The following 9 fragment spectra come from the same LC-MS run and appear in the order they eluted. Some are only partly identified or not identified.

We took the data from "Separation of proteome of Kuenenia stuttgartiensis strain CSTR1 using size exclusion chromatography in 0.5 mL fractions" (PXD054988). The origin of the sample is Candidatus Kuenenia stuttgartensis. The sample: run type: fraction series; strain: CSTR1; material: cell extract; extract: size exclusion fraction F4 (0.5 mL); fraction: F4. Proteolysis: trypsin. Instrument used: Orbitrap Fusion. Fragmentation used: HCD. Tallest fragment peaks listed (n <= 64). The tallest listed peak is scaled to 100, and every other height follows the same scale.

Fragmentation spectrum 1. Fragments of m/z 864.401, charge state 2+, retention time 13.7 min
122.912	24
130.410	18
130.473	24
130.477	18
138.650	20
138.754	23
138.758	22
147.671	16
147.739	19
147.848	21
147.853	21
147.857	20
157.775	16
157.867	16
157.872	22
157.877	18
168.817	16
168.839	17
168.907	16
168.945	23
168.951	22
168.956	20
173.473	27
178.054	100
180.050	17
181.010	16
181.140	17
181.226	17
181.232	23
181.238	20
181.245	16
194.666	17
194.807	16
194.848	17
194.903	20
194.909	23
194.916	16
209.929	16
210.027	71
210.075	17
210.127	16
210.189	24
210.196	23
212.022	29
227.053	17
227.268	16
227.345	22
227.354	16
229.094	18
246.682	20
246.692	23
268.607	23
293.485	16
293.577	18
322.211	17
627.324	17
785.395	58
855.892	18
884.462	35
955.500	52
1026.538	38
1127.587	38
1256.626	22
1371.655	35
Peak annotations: 627.324 -> y6+, 785.395 -> y8+ +SA, 884.462 -> y9+ +V, 955.500 -> y10+ +A, 1026.538 -> y11+ +A, 1127.587 -> y12+ +T, 1256.626 -> y13+ +E, 1371.655 -> y14+ +D, 229.094 -> b2+ +NN, 855.892 -> precursor-NH3++
First choice: NNQDETAAVSAH(cam)TGAGK
Confidence: 0.70
Close rivals: n/a

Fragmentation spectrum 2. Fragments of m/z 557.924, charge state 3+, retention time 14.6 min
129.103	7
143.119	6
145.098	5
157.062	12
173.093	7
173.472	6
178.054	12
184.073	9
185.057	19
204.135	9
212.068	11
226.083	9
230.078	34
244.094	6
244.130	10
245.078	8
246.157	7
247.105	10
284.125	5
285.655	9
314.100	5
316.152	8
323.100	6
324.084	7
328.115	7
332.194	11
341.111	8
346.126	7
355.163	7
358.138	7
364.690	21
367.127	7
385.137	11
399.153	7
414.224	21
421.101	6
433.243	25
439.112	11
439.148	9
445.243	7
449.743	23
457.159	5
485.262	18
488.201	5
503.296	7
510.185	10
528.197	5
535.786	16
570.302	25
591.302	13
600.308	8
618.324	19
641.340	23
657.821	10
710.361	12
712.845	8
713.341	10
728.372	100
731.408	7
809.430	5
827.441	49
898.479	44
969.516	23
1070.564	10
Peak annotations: 204.135 -> y2+ +GK, 332.194 -> y4+ +GA, 433.243 -> y5+ +T, 570.302 -> y6+ +H, 285.655 -> y6++, 641.340 -> y7+ +A, 728.372 -> y8+ +S, 364.690 -> y8++, 827.441 -> y9+ +V, 414.224 -> y9++, 898.479 -> y10+ +A, 449.743 -> y10++, 969.516 -> y11+ +A, 485.262 -> y11++, 1070.564 -> y12+ +T, 535.786 -> y12++, 600.308 -> y13++ +E, 657.821 -> y14++ +D, 230.078 -> b2+ +N(deam)N, 358.138 -> b3+ +Q, 129.103 -> y1-H2O+, 710.361 -> y8-H2O+, 809.430 -> y9-H2O+, 591.302 -> y13-H2O++, 712.845 -> y15-H2O++, 713.341 -> y15-NH3++, 212.068 -> b2-H2O+, 341.111 -> b3-NH3+, 145.098 -> TA-CO internal, 173.093 -> TA internal, 244.094 -> QD internal, 244.130 -> TAA internal, 245.078 -> DE internal, 328.115 -> DET-H2O internal, 346.126 -> DET internal
First choice: N(deam)NQDETAAVSAHTGAGK
Confidence: 0.55
Close rivals: NN(deam)QDETAAVSAHTGAGK (prob. 0.45)
Too few site-determining ions to place the modification firmly.

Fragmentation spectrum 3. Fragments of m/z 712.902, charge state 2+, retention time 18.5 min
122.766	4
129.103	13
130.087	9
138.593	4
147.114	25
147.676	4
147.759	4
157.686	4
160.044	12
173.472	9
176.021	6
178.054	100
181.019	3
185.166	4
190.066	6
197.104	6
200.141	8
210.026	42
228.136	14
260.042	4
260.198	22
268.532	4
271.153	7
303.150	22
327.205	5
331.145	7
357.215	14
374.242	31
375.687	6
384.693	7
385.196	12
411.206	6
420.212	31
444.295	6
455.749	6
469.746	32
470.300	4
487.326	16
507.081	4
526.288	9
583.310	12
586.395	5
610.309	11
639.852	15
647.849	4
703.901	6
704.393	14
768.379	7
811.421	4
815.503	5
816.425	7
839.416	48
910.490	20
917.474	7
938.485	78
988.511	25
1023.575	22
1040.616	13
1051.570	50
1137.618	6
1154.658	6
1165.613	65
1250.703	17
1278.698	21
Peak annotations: 147.114 -> y1+ +K, 260.198 -> y2+ +I, 374.242 -> y3+ +N, 487.326 -> y4+ +I, 586.395 -> y5+ +V, 815.503 -> y8+ +TGA, 1040.616 -> y10+ +PQ, 1154.658 -> y11+ +N, 271.153 -> b2+ +(cam)-GR, 385.196 -> b3+ +N, 610.309 -> b5+ +PQ, 768.379 -> b7+ +TG, 384.693 -> b7++, 839.416 -> b8+ +A, 420.212 -> b8++, 938.485 -> b9+ +V, 469.746 -> b9++, 1051.570 -> b10+ +I, 526.288 -> b10++, 1165.613 -> b11+ +N, 583.310 -> b11++, 1278.698 -> b12+ +I, 639.852 -> b12++, 129.103 -> y1-H2O+, 130.087 -> y1-NH3+, 357.215 -> y3-NH3+, 470.300 -> y4-NH3+, 375.687 -> b7-H2O++, 411.206 -> b8-H2O++, 811.421 -> a8+, 910.490 -> a9+, 1023.575 -> a10+, 1137.618 -> a11+, 1250.703 -> a12+, 703.901 -> precursor-H2O++, 704.393 -> precursor-NH3++, 200.141 -> IN-CO internal, 228.136 -> IN internal, 327.205 -> VIN internal
First choice: (cam)-GRNPQTGAVINIK
Confidence: 0.60
Close rivals: n/a

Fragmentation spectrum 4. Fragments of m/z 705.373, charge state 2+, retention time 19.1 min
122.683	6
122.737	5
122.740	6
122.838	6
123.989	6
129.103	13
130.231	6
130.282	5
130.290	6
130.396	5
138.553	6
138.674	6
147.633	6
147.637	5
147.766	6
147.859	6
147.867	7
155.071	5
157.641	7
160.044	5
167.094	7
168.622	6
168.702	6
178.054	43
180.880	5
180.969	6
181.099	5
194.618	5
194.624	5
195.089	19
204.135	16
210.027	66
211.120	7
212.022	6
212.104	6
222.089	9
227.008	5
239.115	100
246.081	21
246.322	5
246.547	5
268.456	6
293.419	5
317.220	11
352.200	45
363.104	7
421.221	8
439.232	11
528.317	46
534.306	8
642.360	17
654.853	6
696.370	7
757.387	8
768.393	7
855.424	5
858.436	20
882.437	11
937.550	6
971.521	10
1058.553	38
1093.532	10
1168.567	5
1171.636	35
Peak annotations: no assignments
First choice: no peptide assigned

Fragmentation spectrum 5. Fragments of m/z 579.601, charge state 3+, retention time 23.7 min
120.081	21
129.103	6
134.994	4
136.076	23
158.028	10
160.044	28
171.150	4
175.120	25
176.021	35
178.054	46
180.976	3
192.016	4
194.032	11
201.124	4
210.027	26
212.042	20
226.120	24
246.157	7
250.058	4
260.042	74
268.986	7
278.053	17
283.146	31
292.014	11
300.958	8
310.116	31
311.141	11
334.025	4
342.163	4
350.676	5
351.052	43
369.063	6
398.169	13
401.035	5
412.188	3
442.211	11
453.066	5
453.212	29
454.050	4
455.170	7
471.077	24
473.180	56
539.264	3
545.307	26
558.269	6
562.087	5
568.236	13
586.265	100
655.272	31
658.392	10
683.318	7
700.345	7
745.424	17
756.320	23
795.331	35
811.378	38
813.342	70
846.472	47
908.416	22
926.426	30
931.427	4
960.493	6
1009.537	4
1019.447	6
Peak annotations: 175.120 -> y1+ +R, 453.212 -> y3+ +YD, 568.236 -> y4+ +D, 655.272 -> y5+ +S, 756.320 -> y6+ +T, 813.342 -> y7+ +G, 926.426 -> y8+ +L, 310.116 -> b2+ +(cam)-DH, 473.180 -> b3+ +Y, 586.265 -> b4+ +L, 683.318 -> b5+ +P, 342.163 -> b5++, 811.378 -> b6+ +Q, 795.331 -> y7-H2O+, 398.169 -> y7-H2O++, 908.416 -> y8-H2O+, 455.170 -> b3-H2O+, 558.269 -> a4+, 226.120 -> PQ internal, 136.076 -> imm(Y)
First choice: (cam)-DHYLPQLGTSDYDR
Confidence: 0.55
Close rivals: DH(cam)YLPQLGTSDYDR (prob. 0.15)
Too few site-determining ions to place the modification firmly.

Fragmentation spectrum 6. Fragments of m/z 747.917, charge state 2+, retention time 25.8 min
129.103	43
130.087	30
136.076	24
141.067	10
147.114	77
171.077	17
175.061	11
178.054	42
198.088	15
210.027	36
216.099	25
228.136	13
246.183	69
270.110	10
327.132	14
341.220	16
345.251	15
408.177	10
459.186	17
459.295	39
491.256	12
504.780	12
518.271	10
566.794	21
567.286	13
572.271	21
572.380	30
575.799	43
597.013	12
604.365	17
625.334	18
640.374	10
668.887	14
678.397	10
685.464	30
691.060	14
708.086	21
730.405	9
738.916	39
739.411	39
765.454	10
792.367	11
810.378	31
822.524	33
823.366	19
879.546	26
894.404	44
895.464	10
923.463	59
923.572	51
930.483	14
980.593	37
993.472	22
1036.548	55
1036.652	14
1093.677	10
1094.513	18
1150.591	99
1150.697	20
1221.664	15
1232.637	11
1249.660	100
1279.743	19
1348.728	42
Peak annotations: 147.114 -> y1+ +K, 246.183 -> y2+ +V, 345.251 -> y3+ +V, 459.295 -> y4+ +N, 572.380 -> y5+ +I, 685.464 -> y6+ +L, 822.524 -> y7+ +H, 923.572 -> y8+ +T, 1036.652 -> y9+ +L, 1150.697 -> y10+ +N, 1279.743 -> y11+ +E, 640.374 -> y11++, 216.099 -> b2+ +(cam)-GT, 459.186 -> b4+ +EN, 572.271 -> b5+ +L, 810.378 -> b7+ +TH, 923.463 -> b8+ +L, 1036.548 -> b9+ +I, 1150.591 -> b10+ +N, 575.799 -> b10++, 1249.660 -> b11+ +V, 625.334 -> b11++, 1348.728 -> b12+ +V, 129.103 -> y1-H2O+, 130.087 -> y1-NH3+, 198.088 -> b2-H2O+, 327.132 -> b3-H2O+, 792.367 -> b7-H2O+, 566.794 -> b10-H2O++, 567.286 -> b10-NH3++, 1232.637 -> b11-NH3+, 895.464 -> a8+, 1221.664 -> a11+, 738.916 -> precursor-H2O++, 739.411 -> precursor-NH3++, 228.136 -> NL internal, 341.220 -> LIN internal
First choice: (cam)-GTENLTHLINVVK
Confidence: 0.45
Close rivals: n/a

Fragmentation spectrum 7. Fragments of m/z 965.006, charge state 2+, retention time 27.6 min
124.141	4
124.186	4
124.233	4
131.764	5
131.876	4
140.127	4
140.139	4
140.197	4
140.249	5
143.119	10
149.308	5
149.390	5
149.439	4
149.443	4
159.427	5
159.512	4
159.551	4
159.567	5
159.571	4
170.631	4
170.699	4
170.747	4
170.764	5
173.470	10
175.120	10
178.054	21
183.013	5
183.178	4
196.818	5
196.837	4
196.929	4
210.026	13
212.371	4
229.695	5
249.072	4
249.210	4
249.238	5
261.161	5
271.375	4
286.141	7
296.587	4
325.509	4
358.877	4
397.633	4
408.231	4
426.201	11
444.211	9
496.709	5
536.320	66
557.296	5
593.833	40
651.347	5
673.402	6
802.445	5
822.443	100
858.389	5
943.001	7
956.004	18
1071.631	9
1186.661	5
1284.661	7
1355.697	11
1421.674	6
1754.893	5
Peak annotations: 175.120 -> y1+ +R, 673.402 -> y6+, 802.445 -> y7+ +E, 1071.631 -> y9+ +LR, 536.320 -> y9++, 1186.661 -> y10+ +D, 593.833 -> y10++, 651.347 -> y11++ +D, 822.443 -> y15++, 286.141 -> b2+ +(cam)-ID, 444.211 -> b4+ +SA, 557.296 -> b5+ +L, 858.389 -> b8+ +ADD, 1754.893 -> b16+, 1284.661 -> y11-NH3+, 1355.697 -> y12-NH3+, 426.201 -> b4-H2O+, 143.119 -> a1+, 956.004 -> precursor-H2O++
First choice: (cam)-IDSALADDLRENGLLTR
Confidence: 0.60
Close rivals: ID(cam)SALADDLRENGLLTR (prob. 0.10)
Too few site-determining ions to place the modification firmly.

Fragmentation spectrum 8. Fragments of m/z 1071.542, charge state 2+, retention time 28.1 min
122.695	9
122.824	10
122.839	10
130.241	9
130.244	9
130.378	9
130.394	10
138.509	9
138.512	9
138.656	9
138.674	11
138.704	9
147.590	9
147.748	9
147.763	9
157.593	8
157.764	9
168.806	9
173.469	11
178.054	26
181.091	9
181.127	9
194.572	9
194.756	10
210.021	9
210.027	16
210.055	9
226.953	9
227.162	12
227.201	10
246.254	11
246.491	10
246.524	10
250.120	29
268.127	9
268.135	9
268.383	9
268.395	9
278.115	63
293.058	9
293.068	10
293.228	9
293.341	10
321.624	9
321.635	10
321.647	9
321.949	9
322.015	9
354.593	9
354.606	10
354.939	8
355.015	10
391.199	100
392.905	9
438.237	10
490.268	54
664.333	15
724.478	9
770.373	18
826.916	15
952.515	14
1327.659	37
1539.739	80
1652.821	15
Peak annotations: 438.237 -> y4+, 952.515 -> y9+, 1327.659 -> y12+ +PYD, 664.333 -> y12++, 1539.739 -> y14+ +PD, 770.373 -> y14++, 1652.821 -> y15+ +L, 826.916 -> y15++, 278.115 -> b2+ +(cam)-GY, 391.199 -> b3+ +I, 490.268 -> b4+ +V, 250.120 -> a2+
First choice: (cam)-GYIVLPDPYDKEVTGSFGK
Confidence: 0.40
Close rivals: n/a

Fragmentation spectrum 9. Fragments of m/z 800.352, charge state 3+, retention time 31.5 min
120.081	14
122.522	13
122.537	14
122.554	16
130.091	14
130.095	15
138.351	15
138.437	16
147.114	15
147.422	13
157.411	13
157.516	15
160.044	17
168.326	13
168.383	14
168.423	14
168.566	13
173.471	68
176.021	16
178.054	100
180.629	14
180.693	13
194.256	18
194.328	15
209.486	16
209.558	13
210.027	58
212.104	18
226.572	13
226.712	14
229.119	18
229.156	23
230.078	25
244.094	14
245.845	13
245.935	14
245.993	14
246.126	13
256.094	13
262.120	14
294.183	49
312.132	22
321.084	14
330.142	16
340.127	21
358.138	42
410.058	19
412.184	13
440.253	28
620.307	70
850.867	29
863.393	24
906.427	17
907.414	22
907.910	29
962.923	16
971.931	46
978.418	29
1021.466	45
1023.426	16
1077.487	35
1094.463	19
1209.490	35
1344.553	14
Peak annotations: no assignments
First choice: no peptide assigned